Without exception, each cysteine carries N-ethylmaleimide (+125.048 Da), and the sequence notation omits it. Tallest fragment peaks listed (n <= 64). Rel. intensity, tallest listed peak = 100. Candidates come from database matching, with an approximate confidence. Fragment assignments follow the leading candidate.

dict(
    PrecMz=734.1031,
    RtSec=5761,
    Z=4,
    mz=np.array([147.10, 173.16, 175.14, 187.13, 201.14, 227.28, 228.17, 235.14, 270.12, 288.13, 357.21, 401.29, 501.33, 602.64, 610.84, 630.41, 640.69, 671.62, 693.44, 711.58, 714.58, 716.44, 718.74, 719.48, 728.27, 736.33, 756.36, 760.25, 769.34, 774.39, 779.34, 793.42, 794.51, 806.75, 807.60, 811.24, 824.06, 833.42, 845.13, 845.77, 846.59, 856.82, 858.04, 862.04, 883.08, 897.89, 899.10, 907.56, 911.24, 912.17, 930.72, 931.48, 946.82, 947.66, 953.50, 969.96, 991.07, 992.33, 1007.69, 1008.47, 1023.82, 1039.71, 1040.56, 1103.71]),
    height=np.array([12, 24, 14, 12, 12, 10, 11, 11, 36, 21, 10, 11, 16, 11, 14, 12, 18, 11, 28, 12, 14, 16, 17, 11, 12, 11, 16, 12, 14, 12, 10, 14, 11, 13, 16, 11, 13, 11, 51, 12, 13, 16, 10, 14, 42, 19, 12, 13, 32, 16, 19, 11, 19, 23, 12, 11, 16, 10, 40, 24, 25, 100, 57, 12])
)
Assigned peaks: 147.10 = a2; 175.14 = y1 or b2; 270.12 = b3-H2O; 288.13 = b3; 401.29 = b4; 501.33 = y7^2; 728.27 = b7; 760.25 = y5; 807.60 = y19^3; 845.13 = y20^3; 883.08 = y21^3; 897.89 = y14^2; 953.50 = b9; 991.07 = y15^2; 1039.71 = y16^2; 1103.71 = y17^2
Candidate sequences:
1. SSILLDVKPWDDETDM[Oxidation]AKLEECVR, probability 0.99
Modifications: oxidation on M16; Molecular formula: C126H201N31O45S2; Error: -0.0 ppm; Explained intensity: 34%; Cleavages seen: 9 of 23; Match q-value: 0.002; Taxon: Homo sapiens; Measured neutral mass: 2932.383 Da

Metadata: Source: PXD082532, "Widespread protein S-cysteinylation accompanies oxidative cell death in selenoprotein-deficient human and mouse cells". Species listed for the study: Homo sapiens and Mus musculus. Recorded for this sample: extract: in-gel tryptic digest. Digestion enzyme: trypsin. These are HCD spectra acquired on Orbitrap Fusion Lumos. Fragment masses are of low resolution, good to about 0.5 m/z.